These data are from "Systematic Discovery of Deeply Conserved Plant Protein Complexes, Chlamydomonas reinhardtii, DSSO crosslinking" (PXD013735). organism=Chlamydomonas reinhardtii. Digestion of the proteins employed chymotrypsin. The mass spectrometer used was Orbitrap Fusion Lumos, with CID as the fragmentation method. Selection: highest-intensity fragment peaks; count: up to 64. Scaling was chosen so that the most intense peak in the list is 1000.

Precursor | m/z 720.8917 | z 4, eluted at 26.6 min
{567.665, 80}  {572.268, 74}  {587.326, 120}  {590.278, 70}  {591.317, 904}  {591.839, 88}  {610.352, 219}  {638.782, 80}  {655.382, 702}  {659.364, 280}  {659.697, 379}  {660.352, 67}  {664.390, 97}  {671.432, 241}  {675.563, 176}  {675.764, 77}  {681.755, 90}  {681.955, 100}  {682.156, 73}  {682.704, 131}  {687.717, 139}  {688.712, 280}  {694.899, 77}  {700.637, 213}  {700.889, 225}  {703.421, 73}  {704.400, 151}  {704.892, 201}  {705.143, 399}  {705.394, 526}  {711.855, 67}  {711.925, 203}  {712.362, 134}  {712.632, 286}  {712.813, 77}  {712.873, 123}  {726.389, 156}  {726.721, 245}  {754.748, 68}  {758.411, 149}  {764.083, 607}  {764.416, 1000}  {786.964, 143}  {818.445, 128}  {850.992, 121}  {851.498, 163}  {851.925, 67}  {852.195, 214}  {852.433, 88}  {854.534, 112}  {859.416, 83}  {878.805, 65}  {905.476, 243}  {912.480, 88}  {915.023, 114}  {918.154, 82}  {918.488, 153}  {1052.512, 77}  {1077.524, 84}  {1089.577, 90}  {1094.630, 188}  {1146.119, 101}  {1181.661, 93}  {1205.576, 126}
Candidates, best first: {"KAKGKITPEINAHLAQQM[Oxidation]SNLPVM[Oxidation]TK": "90%"}
Modifications: oxidation on M18 and oxidation on M24; Molecular formula: C124H214N36O38S2; Calculated monoisotopic mass: 2879.5361 Da; Mass error: +0.5 ppm; Share of listed intensity explained: 53%; Bonds covered: 9 of 25; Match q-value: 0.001; Protein: ATP synthase subunit alpha (atpA, Q96550); Protein's organism: Chlamydomonas reinhardtii; Precursor neutral mass: 2879.538 Da
Marked peaks:
ion	m/z
y5	591.317
y6 +L	704.400
y7 +N	818.445
y8 +S	905.476
y9 +M[Oxidation]	1052.512
y25^3	918.154
b13^2	694.899
b15^2 +LA	786.964
b16^2 +Q	850.992
b16^3	567.665
b17^2 +Q	915.023
b17^3	610.352
b18^3 +M[Oxidation]	659.364
b20^3 +SN	726.389
b21^3 +L	764.083
precursor-64^4	704.892
b18^3 M+1	659.697
precursor-64^4 M+1	705.143
precursor-64^4 M+2	705.394
b20^3 M+1	726.721
b21^3 M+1	764.416
b16^2 M+1	851.498
y25^3 M+1	918.488